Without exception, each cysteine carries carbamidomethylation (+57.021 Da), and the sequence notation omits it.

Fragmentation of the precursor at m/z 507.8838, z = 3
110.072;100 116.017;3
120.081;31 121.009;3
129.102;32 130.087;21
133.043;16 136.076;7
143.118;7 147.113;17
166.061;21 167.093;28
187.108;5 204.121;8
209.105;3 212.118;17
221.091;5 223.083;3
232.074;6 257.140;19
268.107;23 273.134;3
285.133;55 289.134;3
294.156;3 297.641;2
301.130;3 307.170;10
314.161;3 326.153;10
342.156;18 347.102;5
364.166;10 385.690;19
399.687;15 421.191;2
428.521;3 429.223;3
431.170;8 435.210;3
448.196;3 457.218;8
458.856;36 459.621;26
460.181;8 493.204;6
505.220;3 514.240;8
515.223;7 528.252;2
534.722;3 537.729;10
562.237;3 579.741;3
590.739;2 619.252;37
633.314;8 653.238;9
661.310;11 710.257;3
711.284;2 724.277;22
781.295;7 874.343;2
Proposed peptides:
* GFHYGVHACEGCK (99%)
Modified residues: only the fixed ones
Chemical formula: C65H92N20O19S2
Theoretical neutral mass: 1520.6289 Da
Share of listed intensity explained: 48%
Backbone bonds with an ion: 9 of 12
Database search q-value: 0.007
Neutral mass: 1520.630 Da
Assigned peaks: 147.11 (y1), 364.17 (y3), 493.20 (y4), 653.24 (y5), 724.28 (y6), 431.17 (y7²⁺), 590.74 (y10²⁺), 342.16 (b3), 505.22 (b4), 562.24 (b5), 661.31 (b6), 399.69 (b7²⁺), 435.21 (b8²⁺), 515.22 (b9²⁺), 579.74 (b10²⁺), 129.10 (y1-H2O), 130.09 (y1-NH3), 289.13 (y2-H2O), 314.16 (a3), 633.31 (a6), 294.16 (int GVH), 347.10 (int CEG), 448.20 (int FHY), 457.22 (int HYGV), 110.07 (immonium H), 120.08 (immonium F), 133.04 (immonium C(cam)), 136.08 (immonium Y)

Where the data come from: The sample was sourced from Homo sapiens. SDS-PAGE gel bands destained, reduced with DTT, alkylated with iodoacetamide, in-gel trypsin digestion, peptides extracted with 60% ACN/0.1% TFA; LC-MS/MS on Q Exactive. Sample conditions: strain: HEK293T. Proteolytic enzyme: trypsin. MS instrument: Q Exactive.